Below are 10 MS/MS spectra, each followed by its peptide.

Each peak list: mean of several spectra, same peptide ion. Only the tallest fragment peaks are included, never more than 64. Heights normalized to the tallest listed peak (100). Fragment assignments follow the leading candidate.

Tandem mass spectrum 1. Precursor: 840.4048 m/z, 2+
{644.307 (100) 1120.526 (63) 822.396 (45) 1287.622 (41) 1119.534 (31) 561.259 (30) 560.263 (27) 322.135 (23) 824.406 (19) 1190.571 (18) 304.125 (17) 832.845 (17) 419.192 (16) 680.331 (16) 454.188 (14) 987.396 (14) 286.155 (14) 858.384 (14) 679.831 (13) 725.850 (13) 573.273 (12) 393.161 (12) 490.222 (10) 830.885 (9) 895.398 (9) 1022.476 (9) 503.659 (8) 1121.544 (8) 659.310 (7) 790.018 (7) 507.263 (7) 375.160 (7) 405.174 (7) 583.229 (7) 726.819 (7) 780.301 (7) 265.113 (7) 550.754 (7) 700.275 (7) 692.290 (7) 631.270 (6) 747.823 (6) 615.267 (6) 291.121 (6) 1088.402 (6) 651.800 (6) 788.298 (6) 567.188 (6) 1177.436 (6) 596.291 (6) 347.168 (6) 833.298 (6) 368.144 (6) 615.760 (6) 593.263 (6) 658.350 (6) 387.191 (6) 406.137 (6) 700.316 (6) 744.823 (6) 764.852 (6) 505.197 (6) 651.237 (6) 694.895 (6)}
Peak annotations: 822.40: y8, 1022.48: y10 +AE, 1119.53: y11 +P, 560.26: y11(2+), 1190.57: y12 +A, 1287.62: y13 +P, 644.31: y13(2+), 679.83: y14(2+) +A, 322.14: b3 +SSF, 393.16: b4 +A, 490.22: b5 +P, 561.26: b6 +A, 858.38: b9 +PAE, 304.13: b3-H2O, 375.16: b4-H2O, 387.19: int FAPA, 680.33: y14(2+) iso1
Sequence: SSFAPAPAEPTAGSFSR, 0.90

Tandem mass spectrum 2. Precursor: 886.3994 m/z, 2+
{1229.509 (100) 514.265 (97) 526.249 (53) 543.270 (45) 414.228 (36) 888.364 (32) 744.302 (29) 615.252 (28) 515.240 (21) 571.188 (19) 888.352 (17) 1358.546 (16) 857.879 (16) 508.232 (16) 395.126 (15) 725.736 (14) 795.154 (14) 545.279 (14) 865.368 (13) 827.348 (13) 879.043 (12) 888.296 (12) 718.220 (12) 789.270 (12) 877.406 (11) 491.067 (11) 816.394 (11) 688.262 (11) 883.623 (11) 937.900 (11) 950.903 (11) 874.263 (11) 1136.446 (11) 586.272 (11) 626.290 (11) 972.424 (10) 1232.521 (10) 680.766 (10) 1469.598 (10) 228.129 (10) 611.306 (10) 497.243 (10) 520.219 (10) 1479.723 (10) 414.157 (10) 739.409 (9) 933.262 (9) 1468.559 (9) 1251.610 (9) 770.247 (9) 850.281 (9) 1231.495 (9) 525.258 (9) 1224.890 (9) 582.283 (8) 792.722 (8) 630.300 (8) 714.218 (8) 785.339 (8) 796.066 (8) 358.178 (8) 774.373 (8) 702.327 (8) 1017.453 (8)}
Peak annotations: 514.27: y6, 1229.51: y12, 615.25: y12(2+), 1358.55: y13 +E, 414.23: b4, 543.27: b5 +E, 1469.60: b14, 497.24: y6-NH3, 525.26: b5-H2O, 526.25: b5-NH3, 228.13: int VQ
Sequence: SVVQEPDEDMQPGGGAR, 0.90

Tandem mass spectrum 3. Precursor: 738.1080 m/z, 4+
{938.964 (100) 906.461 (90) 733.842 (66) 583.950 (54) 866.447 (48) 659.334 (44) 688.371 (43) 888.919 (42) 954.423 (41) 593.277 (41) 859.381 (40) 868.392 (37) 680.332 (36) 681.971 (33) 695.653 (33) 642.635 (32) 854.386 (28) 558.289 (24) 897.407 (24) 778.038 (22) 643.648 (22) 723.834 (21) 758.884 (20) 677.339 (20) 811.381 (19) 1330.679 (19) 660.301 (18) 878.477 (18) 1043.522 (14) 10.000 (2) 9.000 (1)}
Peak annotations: 866.45: y7, 681.97: y17(3+), 688.37: b6, 906.46: b8 +FA, 1043.52: b9 +H, 888.92: b16(2+), 859.38: b22(3+), 811.38: b15-H2O(2+), 878.48: a8, 733.84: parent-NH3(4+)
Sequence: REIAAFFAHATHETGHFC(+57.02)YISEINK, 0.90

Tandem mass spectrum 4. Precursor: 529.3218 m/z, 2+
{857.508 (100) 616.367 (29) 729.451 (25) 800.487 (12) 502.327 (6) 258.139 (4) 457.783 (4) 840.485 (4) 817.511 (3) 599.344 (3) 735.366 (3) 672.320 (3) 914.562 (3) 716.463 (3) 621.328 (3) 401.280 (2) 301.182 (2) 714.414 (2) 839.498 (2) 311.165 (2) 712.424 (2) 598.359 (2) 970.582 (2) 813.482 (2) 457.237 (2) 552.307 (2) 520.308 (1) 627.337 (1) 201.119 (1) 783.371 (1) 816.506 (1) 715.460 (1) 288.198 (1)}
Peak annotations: 288.20: y2 +IR, 401.28: y3 +I, 502.33: y4 +T, 616.37: y5 +N, 729.45: y6 +I, 800.49: y7 +A, 857.51: y8 +G, 970.58: y9 +I, 201.12: b2 +SI, 258.14: b3 +G, 598.36: y5-H2O, 599.34: y5-NH3, 712.42: y6-NH3, 839.50: y8-H2O, 840.49: y8-NH3, 311.17: b4-H2O, 520.31: parent-H2O(2+)
Sequence: SIGAINTIIR, 0.99

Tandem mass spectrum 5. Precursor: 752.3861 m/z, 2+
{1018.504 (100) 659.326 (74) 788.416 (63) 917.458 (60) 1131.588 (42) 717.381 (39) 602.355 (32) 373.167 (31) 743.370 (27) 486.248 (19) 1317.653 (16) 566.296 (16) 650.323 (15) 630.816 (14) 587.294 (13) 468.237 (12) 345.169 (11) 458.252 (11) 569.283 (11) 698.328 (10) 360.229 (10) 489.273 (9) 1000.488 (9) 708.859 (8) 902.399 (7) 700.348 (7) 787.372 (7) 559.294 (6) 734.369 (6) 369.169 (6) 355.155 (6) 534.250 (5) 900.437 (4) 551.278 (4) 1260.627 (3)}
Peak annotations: 360.23: y3 +GKR, 489.27: y4 +E, 602.36: y5 +L, 717.38: y6 +D, 788.42: y7 +A, 917.46: y8 +E, 1018.50: y9 +T, 1131.59: y10 +L, 566.30: y10(2+), 1260.63: y11 +E, 630.82: y11(2+), 1317.65: y12 +G, 659.33: y12(2+), 708.86: y13(2+) +V, 373.17: b4, 486.25: b5 +L, 587.29: b6 +T, 787.37: b8 +EA, 902.40: b9 +D, 700.35: y6-NH3, 900.44: y8-NH3, 1000.49: y9-H2O, 650.32: y12-H2O(2+), 355.16: b4-H2O, 468.24: b5-H2O, 569.28: b6-H2O, 698.33: b7-H2O, 345.17: a4, 458.25: a5, 559.29: a6, 743.37: parent-H2O(2+)
Sequence: SVGELTEADLEGKR, 0.99

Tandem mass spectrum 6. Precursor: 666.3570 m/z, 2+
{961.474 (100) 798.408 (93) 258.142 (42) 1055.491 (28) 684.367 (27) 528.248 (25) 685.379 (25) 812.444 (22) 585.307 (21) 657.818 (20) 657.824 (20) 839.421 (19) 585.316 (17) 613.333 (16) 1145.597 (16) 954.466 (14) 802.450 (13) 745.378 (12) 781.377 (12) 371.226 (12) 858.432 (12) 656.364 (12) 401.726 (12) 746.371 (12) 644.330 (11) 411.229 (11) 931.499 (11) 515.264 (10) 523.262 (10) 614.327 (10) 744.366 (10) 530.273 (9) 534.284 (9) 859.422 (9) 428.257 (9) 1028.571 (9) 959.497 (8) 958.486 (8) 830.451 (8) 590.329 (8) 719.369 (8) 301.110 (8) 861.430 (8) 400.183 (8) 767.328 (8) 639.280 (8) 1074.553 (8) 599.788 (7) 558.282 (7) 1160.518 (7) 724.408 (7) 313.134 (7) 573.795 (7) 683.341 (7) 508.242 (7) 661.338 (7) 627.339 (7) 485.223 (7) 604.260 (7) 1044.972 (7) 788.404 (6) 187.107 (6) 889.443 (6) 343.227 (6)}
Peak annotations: 428.26: y4, 613.33: y6 +AN, 684.37: y7 +A, 798.41: y8 +N, 961.47: y9 +Y, 1074.55: y10 +L, 1145.60: y11 +A, 187.11: b2 +SV, 258.14: b3 +A, 371.23: b4 +L, 534.28: b5 +Y, 719.37: b7 +NA, 411.23: y4-NH3, 781.38: y8-NH3, 614.33: y12-NH3(2+), 343.23: a4, 657.82: parent-NH3(2+), 685.38: y7 iso1
Sequence: SVALYNAANPGVR, 0.99

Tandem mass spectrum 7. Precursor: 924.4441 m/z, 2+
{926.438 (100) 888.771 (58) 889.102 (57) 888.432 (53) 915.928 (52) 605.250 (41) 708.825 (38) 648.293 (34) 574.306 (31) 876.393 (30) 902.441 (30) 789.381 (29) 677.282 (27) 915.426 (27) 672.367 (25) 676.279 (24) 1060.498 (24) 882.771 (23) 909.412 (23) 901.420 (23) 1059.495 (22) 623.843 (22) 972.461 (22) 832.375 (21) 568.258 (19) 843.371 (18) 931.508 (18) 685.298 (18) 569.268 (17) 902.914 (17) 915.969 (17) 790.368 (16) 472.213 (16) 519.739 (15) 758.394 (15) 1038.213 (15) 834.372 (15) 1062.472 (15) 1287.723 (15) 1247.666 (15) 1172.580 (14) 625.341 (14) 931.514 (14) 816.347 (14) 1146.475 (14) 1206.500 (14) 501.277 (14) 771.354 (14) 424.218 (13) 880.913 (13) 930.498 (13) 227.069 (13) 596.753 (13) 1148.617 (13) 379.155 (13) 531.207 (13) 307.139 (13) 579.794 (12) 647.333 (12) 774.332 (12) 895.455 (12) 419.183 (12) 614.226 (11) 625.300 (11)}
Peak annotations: 568.26: y6, 901.42: y9 +GYL, 972.46: y10 +A, 1059.50: y11 +S, 1172.58: y12 +L, 832.38: y17(2+), 880.91: y18(2+) +P, 419.18: b4, 605.25: b6 +DA, 676.28: b7 +A, 789.38: b8 +L, 876.39: b9 +S, 771.35: b8-H2O, 648.29: a7, 915.43: parent-H2O(2+), 915.93: parent-NH3(2+), 379.16: int SAGY, 1060.50: y11 iso1
Sequence: SPFSDAALSAGYLGYSGGK, 0.99

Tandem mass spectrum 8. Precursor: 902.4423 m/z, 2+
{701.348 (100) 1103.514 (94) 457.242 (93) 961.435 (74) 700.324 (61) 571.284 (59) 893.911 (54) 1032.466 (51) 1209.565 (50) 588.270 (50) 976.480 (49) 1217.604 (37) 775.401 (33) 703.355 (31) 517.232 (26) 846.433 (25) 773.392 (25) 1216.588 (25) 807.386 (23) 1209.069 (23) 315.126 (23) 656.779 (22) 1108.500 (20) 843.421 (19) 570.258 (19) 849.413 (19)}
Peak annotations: 457.24: y4, 571.28: y5 +N, 700.32: y6 +E, 961.44: y8 +NF, 1032.47: y9 +A, 1103.51: y10 +A, 1216.59: y11 +L, 517.23: b5, 588.27: b6 +A, 701.35: b7 +L, 843.42: b9 +AA, 570.26: b6-H2O, 893.91: parent-NH3(2+)
Sequence: SPAFNALAANFENPNAR, 0.99

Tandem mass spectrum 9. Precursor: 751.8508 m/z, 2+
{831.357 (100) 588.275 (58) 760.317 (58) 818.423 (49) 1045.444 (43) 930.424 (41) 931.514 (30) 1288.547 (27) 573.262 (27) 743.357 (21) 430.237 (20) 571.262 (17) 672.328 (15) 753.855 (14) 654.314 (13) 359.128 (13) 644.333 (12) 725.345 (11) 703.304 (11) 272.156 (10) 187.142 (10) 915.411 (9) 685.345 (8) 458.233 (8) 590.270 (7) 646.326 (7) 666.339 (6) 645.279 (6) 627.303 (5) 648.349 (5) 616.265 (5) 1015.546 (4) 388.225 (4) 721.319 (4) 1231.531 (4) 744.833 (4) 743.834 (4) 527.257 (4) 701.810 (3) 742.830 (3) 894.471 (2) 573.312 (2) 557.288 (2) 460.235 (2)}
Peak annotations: 588.28: y5, 703.30: y6 +D, 760.32: y7 +G, 831.36: y8 +A, 930.42: y9 +V, 1045.44: y10 +D, 1231.53: y11 +W, 616.27: y11(2+), 1288.55: y12 +G, 272.16: b3 +TLG, 458.23: b4 +W, 573.26: b5 +D, 672.33: b6 +V, 743.36: b7 +A, 915.41: b9 +GD, 654.31: b6-H2O, 725.35: b7-H2O, 187.14: a2, 430.24: a4, 644.33: a6, 742.83: parent-H2O(2+), 359.13: int GWD
Sequence: TLGWDVAGDPC(+57.02)SPK, 0.99

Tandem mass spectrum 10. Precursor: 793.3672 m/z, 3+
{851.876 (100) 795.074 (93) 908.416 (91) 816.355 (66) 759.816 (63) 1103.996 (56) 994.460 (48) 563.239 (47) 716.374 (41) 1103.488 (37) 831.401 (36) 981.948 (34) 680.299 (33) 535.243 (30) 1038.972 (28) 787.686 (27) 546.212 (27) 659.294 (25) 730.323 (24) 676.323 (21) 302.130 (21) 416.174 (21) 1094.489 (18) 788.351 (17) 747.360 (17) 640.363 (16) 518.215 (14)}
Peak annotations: 716.37: y6, 831.40: y7 +D, 994.46: y8 +Y, 759.82: y13(2+), 816.36: y14(2+) +L, 851.88: y15(2+) +A, 908.42: y16(2+) +L, 981.95: y17(2+) +F, 1038.97: y18(2+) +N, 1103.49: y19(2+) +E, 302.13: b3 +TAE, 416.17: b4 +N, 563.24: b5 +F, 676.32: b6 +L, 747.36: b7 +A, 1094.49: y19-H2O(2+), 546.21: b5-NH3, 659.29: b6-NH3, 730.32: b7-NH3, 535.24: a5, 787.69: parent-NH3(3+), 1104.00: y19(2+) iso1
Sequence: TAENFLALC(+57.02)GSGYYDGTVFHR, 0.99

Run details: Source species: Zea mays. Fragmentation used: CID.